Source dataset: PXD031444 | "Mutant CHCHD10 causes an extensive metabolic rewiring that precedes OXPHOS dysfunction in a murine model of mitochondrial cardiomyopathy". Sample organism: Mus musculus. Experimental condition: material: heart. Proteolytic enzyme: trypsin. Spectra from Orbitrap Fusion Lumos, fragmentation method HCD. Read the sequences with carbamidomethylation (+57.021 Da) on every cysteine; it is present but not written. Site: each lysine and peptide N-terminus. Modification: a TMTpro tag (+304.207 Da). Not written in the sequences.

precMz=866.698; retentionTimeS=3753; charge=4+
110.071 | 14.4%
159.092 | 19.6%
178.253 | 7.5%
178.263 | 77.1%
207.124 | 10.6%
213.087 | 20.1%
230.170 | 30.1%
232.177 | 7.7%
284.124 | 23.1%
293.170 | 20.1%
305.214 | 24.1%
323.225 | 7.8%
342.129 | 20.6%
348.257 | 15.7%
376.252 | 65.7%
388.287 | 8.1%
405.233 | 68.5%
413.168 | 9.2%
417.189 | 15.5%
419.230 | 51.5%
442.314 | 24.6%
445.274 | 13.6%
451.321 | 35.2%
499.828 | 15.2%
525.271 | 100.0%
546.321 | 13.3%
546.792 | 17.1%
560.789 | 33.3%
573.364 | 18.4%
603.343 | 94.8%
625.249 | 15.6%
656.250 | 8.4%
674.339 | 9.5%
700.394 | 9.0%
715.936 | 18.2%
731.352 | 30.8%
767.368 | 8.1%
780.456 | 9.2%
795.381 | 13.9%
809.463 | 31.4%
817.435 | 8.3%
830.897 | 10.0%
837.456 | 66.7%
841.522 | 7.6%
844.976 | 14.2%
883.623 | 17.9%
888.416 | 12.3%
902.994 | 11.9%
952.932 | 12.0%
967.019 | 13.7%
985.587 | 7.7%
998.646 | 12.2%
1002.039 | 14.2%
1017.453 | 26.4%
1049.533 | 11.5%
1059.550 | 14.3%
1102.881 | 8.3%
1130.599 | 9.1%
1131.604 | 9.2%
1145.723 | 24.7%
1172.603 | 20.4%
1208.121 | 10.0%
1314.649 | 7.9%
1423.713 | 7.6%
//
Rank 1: AS(-18.01)TGPHPDAPEDAGADEEWVFDKK (prob. 0.75); else AST(-18.01)GPHPDAPEDAGADEEWVFDKK (prob. 0.15)
The doubt is over which residue is modified.
Species: Mus musculus
Fragment matches (best match): 525.271 b8^2+, 603.343 b4, 837.456 b6, 376.252 b1, 419.230 b6^2+, 451.321 y1, 560.789 b9^2+, 809.463 a6, 731.352 b12^2+, 1017.453 b18^2+, 1145.723 y4, 442.314 y2^2+, 305.214 whole tag, 284.124 PDA internal, 342.129 PED internal, 1172.603 y15^2+, 213.087 PD internal, 159.092 imm W, 573.364 y4^2+, 715.936 y6^2+, 883.623 y2, 348.257 a1, 625.249 PDAPED internal, 499.828 y3^2+, 110.071 imm H, 1059.550 y13^2+, 844.976 y8^2+, 1002.039 y12^2+, 795.381 b14^2+, 445.274 b2, 546.321 b3, 888.416 b16^2+, 998.646 y3, 952.932 b17^2+, 1049.533 b8, 830.897 b15^2+, 1208.121 y16^2+, 780.456 y7^2+, 413.168 DAPE internal, 700.394 b5